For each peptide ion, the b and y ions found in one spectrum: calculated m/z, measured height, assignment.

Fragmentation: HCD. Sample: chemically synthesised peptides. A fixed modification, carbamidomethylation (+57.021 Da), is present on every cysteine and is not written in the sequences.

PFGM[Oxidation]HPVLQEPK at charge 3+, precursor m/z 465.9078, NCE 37
147.11:0.27 "y1"
244.17:1.00 "y2"
245.13:0.07 "b2"
293.63:0.03 "b5(2+)"
302.15:0.14 "b3"
373.21:0.05 "y3"
391.69:0.09 "b7(2+)"
405.74:0.13 "y7(2+)"
448.23:0.05 "b8(2+)"
449.19:0.10 "b4"
474.27:0.06 "y8(2+)"
501.27:0.08 "y4"
512.26:0.03 "b9(2+)"
576.30:0.02 "y10(2+)"
586.24:0.18 "b5"
614.35:0.30 "y5"
649.83:0.03 "y11(2+)"
713.42:0.15 "y6"
782.37:0.03 "b7"
810.47:0.49 "y7"
895.45:0.03 "b8"
947.53:0.04 "y8"

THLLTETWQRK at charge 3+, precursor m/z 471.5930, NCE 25
147.11:0.02 "y1"
216.14:0.01 "y3(2+)"
239.11:0.43 "b2"
283.67:0.01 "b5(2+)"
303.21:0.02 "y2"
309.18:0.06 "y4(2+)"
348.19:0.01 "b6(2+)"
352.20:0.11 "b3"
359.70:0.18 "y5(2+)"
398.71:0.01 "b7(2+)"
424.22:0.02 "y6(2+)"
431.27:0.12 "y3"
465.28:0.04 "b4"
474.75:0.14 "y7(2+)"
491.75:0.01 "b8(2+)"
531.29:0.28 "y8(2+)"
555.78:0.01 "b9(2+)"
566.33:0.03 "b5"
587.83:1.00 "y9(2+)"
617.35:0.12 "y4"
633.83:0.02 "b10(2+)"
656.36:0.04 "y10(2+)"
695.37:0.06 "b6"
718.40:0.07 "y5"
796.42:0.03 "b7"
847.44:0.02 "y6"
948.49:0.04 "y7"
982.50:0.01 "b8"
1061.57:0.01 "y8"

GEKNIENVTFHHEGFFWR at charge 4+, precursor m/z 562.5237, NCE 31
175.12:0.21 "y1"
187.07:0.13 "b2"
315.17:0.07 "b3"
336.17:0.05 "b6(2+)"
361.20:0.09 "y2"
393.19:0.08 "b7(2+)"
429.21:0.17 "b4"
442.73:0.04 "b8(2+)"
455.22:0.08 "y10(3+)"
489.73:0.19 "y7(2+)"
493.25:0.04 "b9(2+)"
508.27:0.10 "y3"
526.25:0.06 "y12(3+)"
542.29:0.35 "b5"
558.26:0.69 "y8(2+)"
569.27:0.04 "y13(3+)"
631.80:0.28 "y9(2+)"
655.34:0.14 "y4"
671.34:0.18 "b6"
682.32:1.00 "y10(2+)"
687.67:0.12 "y16(3+)"
703.84:0.05 "b12(2+)"
712.36:0.23 "y5"
731.85:0.22 "y11(2+)"
768.37:0.08 "b13(2+)"
785.38:0.25 "b7"
788.88:0.43 "y12(2+)"
841.40:0.17 "y6"
978.46:0.30 "y7"
1115.52:0.05 "y8"

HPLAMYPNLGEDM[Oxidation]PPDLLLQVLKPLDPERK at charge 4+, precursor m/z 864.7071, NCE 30
147.11:0.09 "y1"
235.12:0.20 "b2"
303.21:0.05 "y2"
348.20:0.05 "b3"
405.70:0.04 "b7(2+)"
419.24:0.06 "b4"
427.74:0.03 "y7(2+)"
462.72:0.05 "b8(2+)"
519.27:0.09 "b9(2+)"
529.31:1.00 "y4"
547.78:0.07 "b10(2+)"
550.28:0.19 "b5"
625.38:0.04 "y16(3+)"
644.34:0.06 "y5"
657.73:0.30 "y17(3+)"
713.34:0.65 "b6"
718.44:0.05 "y12(2+)"
757.42:0.04 "y6"
831.52:0.08 "y14(2+)"
854.47:0.70 "y7"
889.03:0.04 "y15(2+)"
924.44:0.47 "b8"
937.56:0.27 "y16(2+)"
976.51:0.03 "b26(3+)"
982.57:0.16 "y8"
986.09:0.99 "y17(2+)"
1037.52:0.14 "b9"
1074.57:0.05 "y28(3+)"
1094.55:0.08 "b10"
1117.12:0.08 "y19(2+)"
1194.72:0.09 "y10"
1210.15:0.07 "y21(2+)"
1223.59:0.07 "b11"
1322.78:0.06 "y11"
1338.61:0.05 "b12"
1435.86:0.04 "y12"
1485.65:0.05 "b13"